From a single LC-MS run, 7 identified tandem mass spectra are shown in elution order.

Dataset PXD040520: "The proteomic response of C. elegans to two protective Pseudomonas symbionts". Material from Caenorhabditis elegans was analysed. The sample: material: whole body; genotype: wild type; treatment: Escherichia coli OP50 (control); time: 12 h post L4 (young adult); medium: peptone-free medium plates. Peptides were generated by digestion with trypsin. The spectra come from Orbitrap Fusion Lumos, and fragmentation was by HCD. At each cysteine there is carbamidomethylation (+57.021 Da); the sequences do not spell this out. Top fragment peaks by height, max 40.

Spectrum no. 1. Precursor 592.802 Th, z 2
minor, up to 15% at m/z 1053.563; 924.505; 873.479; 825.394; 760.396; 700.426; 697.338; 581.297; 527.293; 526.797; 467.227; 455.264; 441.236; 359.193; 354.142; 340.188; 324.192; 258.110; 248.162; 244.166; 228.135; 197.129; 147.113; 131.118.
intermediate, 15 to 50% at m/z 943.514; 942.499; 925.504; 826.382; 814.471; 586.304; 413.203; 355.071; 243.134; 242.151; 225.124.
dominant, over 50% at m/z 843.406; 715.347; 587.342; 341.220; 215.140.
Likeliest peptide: ELVQEMNPPK
Match probability: 0.99
Lower-ranked matches: none in contention
Assigned peaks:
- y1, 147.11
- a2, 215.14
- b2-H2O, 225.12
- int(VQ), 228.14
- b2, 243.13
- y2, 244.17
- int(QE), 258.11
- b3-H2O, 324.19
- y3, 341.22
- y7-H2O^2, 413.20
- y4, 455.26
- b5-H2O, 581.30
- y5, 586.30
- y6-H2O, 697.34
- y6, 715.35
- y7-H2O, 825.39
- b7-H2O, 826.38
- y7, 843.41

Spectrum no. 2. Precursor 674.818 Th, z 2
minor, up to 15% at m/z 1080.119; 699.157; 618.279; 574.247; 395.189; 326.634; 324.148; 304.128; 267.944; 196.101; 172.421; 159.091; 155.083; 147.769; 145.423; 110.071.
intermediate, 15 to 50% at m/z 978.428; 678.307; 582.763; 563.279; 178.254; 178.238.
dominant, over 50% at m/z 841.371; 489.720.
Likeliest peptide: LAWHYDTTEGR
Match probability: 0.99
Lower-ranked matches: none in contention
Assigned peaks:
- Imm-H, 110.07
- Imm-W, 159.09
- int(WH), 324.15
- y8^2, 489.72
- y5, 563.28
- y9-NH3^2, 574.25
- y9^2, 582.76
- y10^2, 618.28
- y6, 678.31
- y7, 841.37
- y8, 978.43

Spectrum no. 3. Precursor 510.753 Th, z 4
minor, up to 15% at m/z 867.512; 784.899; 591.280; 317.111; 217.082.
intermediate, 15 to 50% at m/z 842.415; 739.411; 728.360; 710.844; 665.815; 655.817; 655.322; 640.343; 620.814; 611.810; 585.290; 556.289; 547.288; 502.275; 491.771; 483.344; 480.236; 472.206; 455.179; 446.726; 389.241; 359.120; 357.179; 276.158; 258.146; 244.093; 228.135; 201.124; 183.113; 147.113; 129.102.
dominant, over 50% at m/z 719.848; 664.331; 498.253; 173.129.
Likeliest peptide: LNEDLQSEEDKVNHLEK
Match probability: 0.99
Lower-ranked matches: none in contention
Assigned peaks:
- y1-H2O, 129.10
- y1, 147.11
- int(SE), 217.08
- b2, 228.14
- int(NE), 244.09
- y2-H2O, 258.15
- y2, 276.16
- b3, 357.18
- int(NED), 359.12
- y3, 389.24
- b4-NH3, 455.18
- b4, 472.21
- y8^2, 491.77
- y9-H2O^2, 547.29
- y9^2, 556.29
- b5, 585.29
- y10-H2O^2, 611.81
- y10^2, 620.81
- y5, 640.34
- y11-H2O^2, 655.32
- y11-NH3^2, 655.82
- y11^2, 664.33
- y12-NH3^2, 719.85
- y12^2, 728.36
- y6, 739.41
- y13^2, 784.90
- y14^2, 842.42
- y7, 867.51

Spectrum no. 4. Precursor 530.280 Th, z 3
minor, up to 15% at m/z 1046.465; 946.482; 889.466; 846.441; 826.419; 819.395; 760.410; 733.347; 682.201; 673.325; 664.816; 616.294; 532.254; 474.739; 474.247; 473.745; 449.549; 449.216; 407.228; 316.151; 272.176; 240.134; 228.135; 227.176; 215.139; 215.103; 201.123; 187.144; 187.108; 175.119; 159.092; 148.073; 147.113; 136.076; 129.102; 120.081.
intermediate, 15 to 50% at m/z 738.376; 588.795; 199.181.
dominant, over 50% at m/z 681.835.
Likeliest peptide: ILWIDRENLTCR
Match probability: 0.99
Lower-ranked matches: none in contention
Assigned peaks:
- Imm-W, 159.09
- y1, 175.12
- int(LT-CO), 187.14
- a2, 199.18
- int(LT), 215.14
- b2, 227.18
- int(NL), 228.14
- y7^2, 474.74
- y8^2, 532.25
- y9^2, 588.80
- y10-NH3^2, 673.33
- y10^2, 681.84
- y11^2, 738.38
- y8-NH3, 1046.47

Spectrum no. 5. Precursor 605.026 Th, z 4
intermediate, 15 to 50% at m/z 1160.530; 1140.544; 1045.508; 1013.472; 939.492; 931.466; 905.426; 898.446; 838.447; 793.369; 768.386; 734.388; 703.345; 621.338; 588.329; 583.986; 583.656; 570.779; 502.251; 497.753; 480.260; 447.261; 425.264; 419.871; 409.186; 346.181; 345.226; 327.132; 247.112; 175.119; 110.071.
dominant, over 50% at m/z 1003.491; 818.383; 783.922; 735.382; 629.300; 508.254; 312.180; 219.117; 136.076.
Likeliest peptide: GVDHVINYDM[Oxidation]PDNIDDYIHR
Match probability: 0.99
Lower-ranked matches: none in contention
Assigned peaks:
- Imm-H, 110.07
- Imm-Y, 136.08
- y1, 175.12
- y2, 312.18
- int(PDN), 327.13
- b4, 409.19
- y10^3, 419.87
- y3, 425.26
- a5, 480.26
- b5, 508.25
- y4, 588.33
- b6, 621.34
- y10^2, 629.30
- b7, 735.38
- y6, 818.38
- b8, 898.45
- y7, 931.47
- b9, 1013.47
- y8, 1045.51
- y9, 1160.53

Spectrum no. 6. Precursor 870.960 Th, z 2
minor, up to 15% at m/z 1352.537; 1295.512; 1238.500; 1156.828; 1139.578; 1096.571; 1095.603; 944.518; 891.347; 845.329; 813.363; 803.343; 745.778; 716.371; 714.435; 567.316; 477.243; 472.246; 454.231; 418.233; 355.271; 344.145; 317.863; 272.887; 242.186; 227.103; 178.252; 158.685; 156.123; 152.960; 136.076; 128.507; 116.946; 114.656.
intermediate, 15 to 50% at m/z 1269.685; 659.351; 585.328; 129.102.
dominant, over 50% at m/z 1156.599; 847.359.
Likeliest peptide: DDLKLPDTELGQQIR
Match probability: 0.90
Lower-ranked matches: none in contention
Assigned peaks:
- int(LK), 242.19
- b3, 344.15
- int(LKL), 355.27
- b4-H2O, 454.23
- b4, 472.25
- b5-H2O, 567.32
- b5, 585.33
- y6, 714.44
- y8, 944.52
- y10-NH3, 1139.58
- y10, 1156.60
- y11, 1269.69

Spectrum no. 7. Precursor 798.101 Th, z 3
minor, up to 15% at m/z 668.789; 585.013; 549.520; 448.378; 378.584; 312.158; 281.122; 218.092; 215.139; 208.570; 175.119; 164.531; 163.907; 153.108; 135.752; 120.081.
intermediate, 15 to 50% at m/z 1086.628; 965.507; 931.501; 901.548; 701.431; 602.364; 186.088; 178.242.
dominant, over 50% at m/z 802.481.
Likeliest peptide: GQLQYVEIFDIGQVTVTNVLR
Match probability: 0.90
Lower-ranked matches: none in contention
Assigned peaks:
- Imm-F, 120.08
- y1, 175.12
- b2, 186.09
- y5, 602.36
- y6, 701.43
- y7, 802.48
- y8, 901.55
- y10, 1086.63